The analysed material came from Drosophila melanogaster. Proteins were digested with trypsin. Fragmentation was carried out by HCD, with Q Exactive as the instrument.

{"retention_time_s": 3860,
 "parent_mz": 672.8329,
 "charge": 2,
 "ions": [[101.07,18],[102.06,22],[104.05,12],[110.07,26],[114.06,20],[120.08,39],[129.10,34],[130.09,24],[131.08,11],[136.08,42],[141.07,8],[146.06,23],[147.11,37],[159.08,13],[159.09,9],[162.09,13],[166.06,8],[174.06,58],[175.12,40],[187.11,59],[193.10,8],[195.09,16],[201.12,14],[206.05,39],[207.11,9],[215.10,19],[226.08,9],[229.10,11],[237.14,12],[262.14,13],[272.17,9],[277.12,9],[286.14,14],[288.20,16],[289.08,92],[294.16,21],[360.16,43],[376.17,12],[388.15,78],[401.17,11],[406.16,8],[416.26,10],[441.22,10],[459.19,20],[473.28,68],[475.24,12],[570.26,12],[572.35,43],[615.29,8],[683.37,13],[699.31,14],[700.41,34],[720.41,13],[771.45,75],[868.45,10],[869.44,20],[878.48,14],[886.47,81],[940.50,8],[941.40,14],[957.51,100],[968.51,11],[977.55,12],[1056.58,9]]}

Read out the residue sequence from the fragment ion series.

Converting the precursor at m/z 672.8329 (2+) to neutral mass gives 1343.651 Da.

The y ions, taken from the C-terminus, build up from water plus a proton (19.018):
y1 175.12: +156.10 = R
y2 288.20: +113.08 = L/I
y3 416.26: +128.06 = Q
y4 473.28: +57.02 = G
y5 572.35: +99.07 = V
y6 700.41: +128.06 = Q
y7 771.45: +71.04 = A
y8 886.47: +115.02 = D
y9 957.51: +71.04 = A
y10 1056.58: +99.07 = V
Delta mass, final y ion to intact peptide (MH+): 288.08 = an unread stretch

b ladder, read from the N-terminal end, beginning with a proton (1.007):
b1 174.06: +173.05 = M with the terminal +42.01
b2 289.08: +115.02 = D
b3 388.15: +99.07 = V
b4 459.19: +71.04 = A

So the match is (+42.01)-MDVADAQVGQLR, and its mass works out to 1343.650 Da. Note that the steps do not separate L from I.

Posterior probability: 99%
Annotated peaks:
  957.51 y9
  289.08 b2
  886.47 y8
  388.15 b3
  771.45 y7
  473.28 y4
  187.11 int(DV-CO)
  174.06 b1
  572.35 y5
  360.16 a3
  175.12 y1
  700.41 y6
  146.06 a1
  459.19 b4
  869.44 y8-NH3
  215.10 int(DV)
  101.07 immonium Q
  288.20 y2
  286.14 int(DVA)
  104.05 immonium M
  401.17 int(DVAD)
  416.26 y3
  1056.58 y10